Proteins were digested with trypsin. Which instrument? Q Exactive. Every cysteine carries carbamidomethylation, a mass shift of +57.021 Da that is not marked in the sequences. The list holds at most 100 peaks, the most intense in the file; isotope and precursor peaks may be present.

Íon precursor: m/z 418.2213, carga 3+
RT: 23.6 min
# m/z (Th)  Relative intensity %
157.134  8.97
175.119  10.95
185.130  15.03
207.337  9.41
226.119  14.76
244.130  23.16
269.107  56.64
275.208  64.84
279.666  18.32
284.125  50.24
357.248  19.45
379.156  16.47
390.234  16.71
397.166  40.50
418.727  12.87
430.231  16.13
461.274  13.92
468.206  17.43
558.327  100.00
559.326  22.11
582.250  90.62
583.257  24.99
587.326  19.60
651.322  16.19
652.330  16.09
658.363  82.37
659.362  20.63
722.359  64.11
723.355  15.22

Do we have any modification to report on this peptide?
No, nothing to report.

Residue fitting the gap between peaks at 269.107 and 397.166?
Peak-to-peak difference 128.059; matches glutamine (Q), residue mass 128.059.

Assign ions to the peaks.
275.208 y2, 390.234 y3, 461.274 y4, 558.327 y5, 279.666 y5^2, 269.107 b2, 397.166 b3, 468.206 b4, 582.250 b5, 379.156 b3-H2O, 244.130 internal-DK, 284.125 internal-PAD, 559.326 y5 13C, 583.257 b5 13C

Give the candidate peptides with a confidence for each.
HMQANLPADKK
Confidence: very high, 99%

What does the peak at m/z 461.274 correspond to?
m/z 461.274 is y4: the last 4 residues (ADKK), charge 1+.

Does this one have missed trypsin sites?
1 found, after K10.